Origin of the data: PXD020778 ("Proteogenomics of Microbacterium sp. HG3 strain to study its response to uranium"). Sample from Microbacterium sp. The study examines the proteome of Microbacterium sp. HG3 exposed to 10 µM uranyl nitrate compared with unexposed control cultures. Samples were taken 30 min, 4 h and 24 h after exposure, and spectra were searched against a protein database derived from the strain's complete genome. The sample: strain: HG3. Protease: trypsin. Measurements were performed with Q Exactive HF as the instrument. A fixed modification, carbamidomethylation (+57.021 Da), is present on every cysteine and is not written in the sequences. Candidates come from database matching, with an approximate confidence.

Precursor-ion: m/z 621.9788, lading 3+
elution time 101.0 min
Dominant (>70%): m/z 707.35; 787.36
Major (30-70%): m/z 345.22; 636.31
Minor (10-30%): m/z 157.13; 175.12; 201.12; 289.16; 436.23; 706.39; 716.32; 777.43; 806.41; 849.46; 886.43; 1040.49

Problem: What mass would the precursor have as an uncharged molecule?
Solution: Neutral mass: 1862.915 Da; formula: (m/z − 1.00728) × 3.

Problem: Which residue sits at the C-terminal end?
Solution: That is arginine (R).

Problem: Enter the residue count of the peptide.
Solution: It has 18 residues.

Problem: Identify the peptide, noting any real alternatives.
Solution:
1. DRTLDDAVATVAAEFGGR, 99%

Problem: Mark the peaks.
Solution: 175.12 y1, 201.12 internal-TV, 289.16 y3, 436.23 y4, 636.31 y6, 707.35 y7, 716.32 b6, 787.36 b7, 806.41 y8, 886.43 b8, 1040.49 b10-H2O

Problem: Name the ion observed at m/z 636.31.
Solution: m/z 636.31 is due to y6, that is, the last 6 residues (AEFGGR), charge 1+.

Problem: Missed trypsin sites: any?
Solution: Missed sites: 1, after R2.

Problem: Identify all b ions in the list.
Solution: b6, b7 and b8.